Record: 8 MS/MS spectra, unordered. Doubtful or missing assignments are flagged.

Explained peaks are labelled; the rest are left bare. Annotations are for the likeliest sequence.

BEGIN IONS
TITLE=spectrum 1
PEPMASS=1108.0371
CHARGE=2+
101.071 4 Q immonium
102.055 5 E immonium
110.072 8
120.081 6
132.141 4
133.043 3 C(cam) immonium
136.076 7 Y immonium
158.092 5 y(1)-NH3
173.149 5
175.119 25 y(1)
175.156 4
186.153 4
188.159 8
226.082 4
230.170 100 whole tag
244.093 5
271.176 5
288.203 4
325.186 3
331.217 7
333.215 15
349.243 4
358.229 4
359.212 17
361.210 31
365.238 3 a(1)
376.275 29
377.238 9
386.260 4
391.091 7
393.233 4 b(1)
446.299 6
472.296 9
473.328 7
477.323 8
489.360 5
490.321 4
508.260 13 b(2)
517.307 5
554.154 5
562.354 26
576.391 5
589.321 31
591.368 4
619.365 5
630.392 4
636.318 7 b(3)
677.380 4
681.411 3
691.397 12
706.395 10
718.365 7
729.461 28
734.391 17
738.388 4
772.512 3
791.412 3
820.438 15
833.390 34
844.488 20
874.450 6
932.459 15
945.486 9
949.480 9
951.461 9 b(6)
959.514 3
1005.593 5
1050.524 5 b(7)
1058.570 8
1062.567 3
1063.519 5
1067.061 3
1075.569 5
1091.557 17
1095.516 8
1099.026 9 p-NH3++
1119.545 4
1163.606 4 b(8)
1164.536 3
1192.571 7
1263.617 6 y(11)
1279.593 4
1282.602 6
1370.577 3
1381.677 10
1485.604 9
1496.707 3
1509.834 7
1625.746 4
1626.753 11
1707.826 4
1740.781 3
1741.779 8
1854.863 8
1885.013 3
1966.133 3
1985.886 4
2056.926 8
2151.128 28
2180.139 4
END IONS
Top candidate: [TMT6plex]-YDQLSDVLMAC[Carbamidomethyl]GIQSER via the M+1 peak
Confidence: 70%
Alternatives: anything else (confidence 30%)

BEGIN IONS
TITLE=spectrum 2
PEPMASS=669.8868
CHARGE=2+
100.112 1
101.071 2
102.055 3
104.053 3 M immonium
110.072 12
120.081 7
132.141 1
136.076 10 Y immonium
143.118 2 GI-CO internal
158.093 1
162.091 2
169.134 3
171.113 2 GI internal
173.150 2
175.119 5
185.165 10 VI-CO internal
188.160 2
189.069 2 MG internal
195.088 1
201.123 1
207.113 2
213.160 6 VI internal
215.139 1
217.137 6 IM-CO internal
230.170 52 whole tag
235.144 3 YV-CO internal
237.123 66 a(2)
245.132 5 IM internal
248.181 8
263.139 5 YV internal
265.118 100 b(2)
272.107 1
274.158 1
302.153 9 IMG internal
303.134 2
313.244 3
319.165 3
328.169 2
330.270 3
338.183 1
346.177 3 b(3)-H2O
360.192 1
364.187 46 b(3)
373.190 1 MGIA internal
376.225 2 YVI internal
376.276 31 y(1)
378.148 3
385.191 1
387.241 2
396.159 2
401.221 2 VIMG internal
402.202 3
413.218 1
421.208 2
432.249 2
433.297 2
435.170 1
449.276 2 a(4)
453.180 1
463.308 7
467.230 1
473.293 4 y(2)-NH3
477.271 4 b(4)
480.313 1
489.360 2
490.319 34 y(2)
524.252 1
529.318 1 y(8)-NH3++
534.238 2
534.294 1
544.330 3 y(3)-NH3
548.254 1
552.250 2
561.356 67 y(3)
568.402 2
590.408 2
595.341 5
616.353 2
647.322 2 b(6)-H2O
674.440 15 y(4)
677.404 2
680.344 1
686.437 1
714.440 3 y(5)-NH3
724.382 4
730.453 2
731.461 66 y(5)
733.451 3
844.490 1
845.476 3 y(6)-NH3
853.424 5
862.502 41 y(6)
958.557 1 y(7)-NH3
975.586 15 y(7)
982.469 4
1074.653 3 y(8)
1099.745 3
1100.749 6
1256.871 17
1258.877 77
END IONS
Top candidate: TYVIMGIANK[TMT6plex]
Confidence: 99%
PTMs: a TMT 6/10/11-plex tag on K10
Calculated mass: 1337.7580 Da
Precursor mass error: +0.8 ppm

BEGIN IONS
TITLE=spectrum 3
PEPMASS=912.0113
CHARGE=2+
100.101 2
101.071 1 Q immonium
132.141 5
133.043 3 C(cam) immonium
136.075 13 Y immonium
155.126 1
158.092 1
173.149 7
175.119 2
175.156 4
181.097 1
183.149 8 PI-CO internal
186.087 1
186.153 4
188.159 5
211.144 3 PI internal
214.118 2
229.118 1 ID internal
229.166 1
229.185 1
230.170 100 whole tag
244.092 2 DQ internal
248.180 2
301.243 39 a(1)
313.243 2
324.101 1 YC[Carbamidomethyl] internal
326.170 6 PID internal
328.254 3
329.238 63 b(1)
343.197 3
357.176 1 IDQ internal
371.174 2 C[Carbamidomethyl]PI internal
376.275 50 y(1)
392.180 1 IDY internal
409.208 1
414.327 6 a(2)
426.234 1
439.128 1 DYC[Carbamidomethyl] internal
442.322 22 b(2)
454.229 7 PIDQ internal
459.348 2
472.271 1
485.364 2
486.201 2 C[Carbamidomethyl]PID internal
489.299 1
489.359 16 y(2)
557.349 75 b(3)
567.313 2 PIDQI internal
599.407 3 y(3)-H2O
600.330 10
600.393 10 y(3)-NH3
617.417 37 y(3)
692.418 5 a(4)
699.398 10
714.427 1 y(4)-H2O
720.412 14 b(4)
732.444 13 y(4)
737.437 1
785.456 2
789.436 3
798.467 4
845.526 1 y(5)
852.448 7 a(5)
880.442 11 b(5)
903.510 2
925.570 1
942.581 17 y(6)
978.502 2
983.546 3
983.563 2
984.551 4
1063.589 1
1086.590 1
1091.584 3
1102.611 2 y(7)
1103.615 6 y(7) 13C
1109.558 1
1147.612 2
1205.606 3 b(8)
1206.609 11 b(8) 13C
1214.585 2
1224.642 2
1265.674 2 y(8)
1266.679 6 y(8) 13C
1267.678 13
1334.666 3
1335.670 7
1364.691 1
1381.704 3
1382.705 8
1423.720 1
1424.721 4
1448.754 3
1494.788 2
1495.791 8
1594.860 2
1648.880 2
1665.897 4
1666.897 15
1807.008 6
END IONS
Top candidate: [TMT6plex]-VIDYC[Carbamidomethyl]PIDQIK[TMT6plex] via the M+1 peak
Confidence: 99%
PTMs: a TMT 6/10/11-plex tag on the N-terminus, carbamidomethylation on C5 and a TMT 6/10/11-plex tag on K11
Calculated mass: 1821.0112 Da

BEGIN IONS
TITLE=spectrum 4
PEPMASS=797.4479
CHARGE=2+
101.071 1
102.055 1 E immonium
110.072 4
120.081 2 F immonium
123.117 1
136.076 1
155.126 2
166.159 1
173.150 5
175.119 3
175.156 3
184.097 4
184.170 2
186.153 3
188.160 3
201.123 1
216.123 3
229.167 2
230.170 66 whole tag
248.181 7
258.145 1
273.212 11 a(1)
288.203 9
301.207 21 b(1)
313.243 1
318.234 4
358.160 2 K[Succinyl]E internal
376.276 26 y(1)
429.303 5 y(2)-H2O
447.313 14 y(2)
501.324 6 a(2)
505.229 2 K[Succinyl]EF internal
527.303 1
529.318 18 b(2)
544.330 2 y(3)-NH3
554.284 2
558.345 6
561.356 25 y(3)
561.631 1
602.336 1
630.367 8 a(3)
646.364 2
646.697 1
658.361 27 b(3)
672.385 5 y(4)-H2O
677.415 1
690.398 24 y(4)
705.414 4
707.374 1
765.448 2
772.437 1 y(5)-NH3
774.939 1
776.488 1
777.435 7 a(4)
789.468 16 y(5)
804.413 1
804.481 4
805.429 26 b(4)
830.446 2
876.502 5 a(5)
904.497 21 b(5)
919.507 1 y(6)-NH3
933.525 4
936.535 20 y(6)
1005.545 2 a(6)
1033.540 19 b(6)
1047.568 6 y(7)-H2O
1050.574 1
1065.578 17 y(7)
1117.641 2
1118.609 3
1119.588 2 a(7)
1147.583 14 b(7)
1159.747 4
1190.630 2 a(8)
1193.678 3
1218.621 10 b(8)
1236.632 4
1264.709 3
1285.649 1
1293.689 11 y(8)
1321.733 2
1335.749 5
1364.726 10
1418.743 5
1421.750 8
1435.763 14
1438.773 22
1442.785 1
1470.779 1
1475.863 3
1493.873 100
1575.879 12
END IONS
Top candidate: [TMT6plex]-AK[Succinyl]EFVENAK[TMT6plex]
Confidence: 90%
PTMs: a TMT 6/10/11-plex tag on the N-terminus, succinylation on K2 and a TMT 6/10/11-plex tag on K9
Calculated mass: 1592.8816 Da
Precursor mass error: -0.2 ppm

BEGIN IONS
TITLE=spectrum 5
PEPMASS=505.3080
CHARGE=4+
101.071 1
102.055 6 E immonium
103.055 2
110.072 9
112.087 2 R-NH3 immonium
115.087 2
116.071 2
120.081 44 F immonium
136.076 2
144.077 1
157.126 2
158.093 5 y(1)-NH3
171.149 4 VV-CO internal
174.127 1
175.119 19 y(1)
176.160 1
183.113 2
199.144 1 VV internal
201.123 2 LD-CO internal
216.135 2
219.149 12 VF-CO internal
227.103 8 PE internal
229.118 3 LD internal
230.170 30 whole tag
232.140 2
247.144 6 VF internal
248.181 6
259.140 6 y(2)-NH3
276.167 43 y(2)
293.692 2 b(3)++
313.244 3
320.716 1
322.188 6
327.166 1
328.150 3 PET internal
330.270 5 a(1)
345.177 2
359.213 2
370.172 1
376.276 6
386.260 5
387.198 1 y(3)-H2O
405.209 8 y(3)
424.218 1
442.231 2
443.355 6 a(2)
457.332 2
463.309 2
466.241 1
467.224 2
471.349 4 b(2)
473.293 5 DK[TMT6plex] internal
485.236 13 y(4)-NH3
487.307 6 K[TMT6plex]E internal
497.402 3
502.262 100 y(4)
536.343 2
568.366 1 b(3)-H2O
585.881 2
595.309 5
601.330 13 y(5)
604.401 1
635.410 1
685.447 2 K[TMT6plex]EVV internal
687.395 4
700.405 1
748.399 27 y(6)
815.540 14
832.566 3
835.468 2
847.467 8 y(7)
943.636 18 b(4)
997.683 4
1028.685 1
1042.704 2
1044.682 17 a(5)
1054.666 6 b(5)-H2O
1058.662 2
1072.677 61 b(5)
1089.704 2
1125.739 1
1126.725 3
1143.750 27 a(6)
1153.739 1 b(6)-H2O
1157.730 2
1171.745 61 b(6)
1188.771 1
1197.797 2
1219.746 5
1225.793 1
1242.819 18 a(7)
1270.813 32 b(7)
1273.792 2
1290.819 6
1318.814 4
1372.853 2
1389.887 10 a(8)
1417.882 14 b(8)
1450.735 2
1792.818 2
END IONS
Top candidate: K[TMT6plex]LDK[TMT6plex]EVVFVPETR
Confidence: 65%
Alternatives: [TMT6plex]-KLDK[TMT6plex]EVVFVPETR (confidence 30%)
Same sequence; the site is what is uncertain.

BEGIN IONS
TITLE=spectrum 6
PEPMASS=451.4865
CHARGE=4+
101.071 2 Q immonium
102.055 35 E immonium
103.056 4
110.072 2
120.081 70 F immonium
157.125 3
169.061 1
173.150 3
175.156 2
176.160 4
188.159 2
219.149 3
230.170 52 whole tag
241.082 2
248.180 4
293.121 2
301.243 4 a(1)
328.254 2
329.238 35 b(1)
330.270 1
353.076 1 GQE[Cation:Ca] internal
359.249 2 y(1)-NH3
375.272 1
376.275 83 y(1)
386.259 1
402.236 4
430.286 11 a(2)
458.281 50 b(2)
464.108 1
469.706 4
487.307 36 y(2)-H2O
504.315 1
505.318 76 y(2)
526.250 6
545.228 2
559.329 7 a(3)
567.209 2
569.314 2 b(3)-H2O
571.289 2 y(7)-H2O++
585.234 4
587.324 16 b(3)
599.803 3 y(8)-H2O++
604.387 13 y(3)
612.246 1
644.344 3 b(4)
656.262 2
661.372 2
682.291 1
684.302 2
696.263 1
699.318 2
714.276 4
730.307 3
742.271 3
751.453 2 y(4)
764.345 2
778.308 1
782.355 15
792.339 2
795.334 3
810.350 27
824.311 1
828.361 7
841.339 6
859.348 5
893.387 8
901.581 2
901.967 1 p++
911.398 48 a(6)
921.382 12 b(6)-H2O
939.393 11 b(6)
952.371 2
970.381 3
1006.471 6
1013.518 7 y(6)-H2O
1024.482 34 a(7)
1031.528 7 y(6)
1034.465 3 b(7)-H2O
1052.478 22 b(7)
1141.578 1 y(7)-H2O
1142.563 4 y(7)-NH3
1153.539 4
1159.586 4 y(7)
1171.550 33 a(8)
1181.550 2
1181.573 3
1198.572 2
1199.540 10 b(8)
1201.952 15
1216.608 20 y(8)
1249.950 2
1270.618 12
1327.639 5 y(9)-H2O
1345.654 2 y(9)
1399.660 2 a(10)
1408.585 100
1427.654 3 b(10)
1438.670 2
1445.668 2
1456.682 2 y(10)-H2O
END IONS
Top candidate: [TMT6plex]-VEEGQEIFVEK[TMT6plex], carrying a calcium ion in place of two protons (+37.947 Da) at an undetermined site
Confidence: 90%

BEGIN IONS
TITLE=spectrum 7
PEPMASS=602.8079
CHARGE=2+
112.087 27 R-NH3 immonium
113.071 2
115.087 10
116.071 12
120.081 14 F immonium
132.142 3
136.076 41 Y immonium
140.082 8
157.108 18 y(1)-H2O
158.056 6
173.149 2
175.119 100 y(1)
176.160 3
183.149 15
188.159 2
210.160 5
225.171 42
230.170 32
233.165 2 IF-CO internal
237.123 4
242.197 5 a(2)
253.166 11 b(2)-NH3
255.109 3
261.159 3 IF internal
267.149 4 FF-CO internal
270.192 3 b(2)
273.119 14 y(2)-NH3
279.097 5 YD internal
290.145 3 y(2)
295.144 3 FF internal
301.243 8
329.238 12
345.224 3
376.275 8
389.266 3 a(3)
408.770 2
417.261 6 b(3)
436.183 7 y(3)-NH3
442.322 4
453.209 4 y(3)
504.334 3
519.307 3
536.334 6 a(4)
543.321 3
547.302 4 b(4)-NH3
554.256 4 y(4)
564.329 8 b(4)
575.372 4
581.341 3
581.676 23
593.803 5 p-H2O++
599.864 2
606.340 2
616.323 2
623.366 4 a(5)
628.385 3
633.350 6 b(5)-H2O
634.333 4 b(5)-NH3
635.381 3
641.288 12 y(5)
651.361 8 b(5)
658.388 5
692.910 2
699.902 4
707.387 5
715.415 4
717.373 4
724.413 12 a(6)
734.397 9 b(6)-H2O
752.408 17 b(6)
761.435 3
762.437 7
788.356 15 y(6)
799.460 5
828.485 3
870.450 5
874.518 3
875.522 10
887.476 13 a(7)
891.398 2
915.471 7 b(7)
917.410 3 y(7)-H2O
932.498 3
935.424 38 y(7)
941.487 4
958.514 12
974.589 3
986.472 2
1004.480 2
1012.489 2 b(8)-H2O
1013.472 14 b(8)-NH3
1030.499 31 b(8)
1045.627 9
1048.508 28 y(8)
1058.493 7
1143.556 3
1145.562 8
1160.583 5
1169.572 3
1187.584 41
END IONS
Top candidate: RIFFSTYDR
Confidence: 99%
PTMs: none
Calculated mass: 1203.6037 Da
Precursor mass error: -2.0 ppm

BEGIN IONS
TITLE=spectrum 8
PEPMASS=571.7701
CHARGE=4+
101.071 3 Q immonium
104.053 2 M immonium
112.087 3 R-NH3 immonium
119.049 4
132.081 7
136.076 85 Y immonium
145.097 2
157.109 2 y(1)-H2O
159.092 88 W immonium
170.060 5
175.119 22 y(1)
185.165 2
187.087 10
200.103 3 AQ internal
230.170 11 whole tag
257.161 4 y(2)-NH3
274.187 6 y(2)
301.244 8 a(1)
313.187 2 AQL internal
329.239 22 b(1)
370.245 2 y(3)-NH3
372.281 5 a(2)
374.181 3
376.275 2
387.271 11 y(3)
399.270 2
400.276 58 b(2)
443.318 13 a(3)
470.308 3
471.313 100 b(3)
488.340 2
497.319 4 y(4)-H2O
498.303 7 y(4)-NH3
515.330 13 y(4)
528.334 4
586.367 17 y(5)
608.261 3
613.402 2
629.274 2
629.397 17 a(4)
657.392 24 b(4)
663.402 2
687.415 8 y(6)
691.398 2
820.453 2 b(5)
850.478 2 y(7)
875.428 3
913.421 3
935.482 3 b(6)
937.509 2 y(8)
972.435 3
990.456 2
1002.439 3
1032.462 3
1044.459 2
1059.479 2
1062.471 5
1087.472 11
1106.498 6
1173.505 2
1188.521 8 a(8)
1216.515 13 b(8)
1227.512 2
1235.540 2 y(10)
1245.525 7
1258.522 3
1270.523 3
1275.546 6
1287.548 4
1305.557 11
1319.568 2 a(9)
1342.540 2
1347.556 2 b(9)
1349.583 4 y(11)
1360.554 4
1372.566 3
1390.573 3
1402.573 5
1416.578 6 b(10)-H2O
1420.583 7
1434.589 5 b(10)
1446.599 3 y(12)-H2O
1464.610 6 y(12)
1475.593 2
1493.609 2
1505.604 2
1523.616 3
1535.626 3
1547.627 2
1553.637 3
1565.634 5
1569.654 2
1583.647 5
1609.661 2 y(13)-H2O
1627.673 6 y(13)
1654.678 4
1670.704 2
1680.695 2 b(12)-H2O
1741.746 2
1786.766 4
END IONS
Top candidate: [TMT6plex]-VAAWYDNEMSYTAQLVR + a calcium ion in place of two protons (+37.947 Da) (site open)
Confidence: 90%

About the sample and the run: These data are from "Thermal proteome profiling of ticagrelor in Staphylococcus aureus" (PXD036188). The sample was sourced from Staphylococcus aureus. The proteins were cleaved with trypsin. The measurements were made on Q Exactive.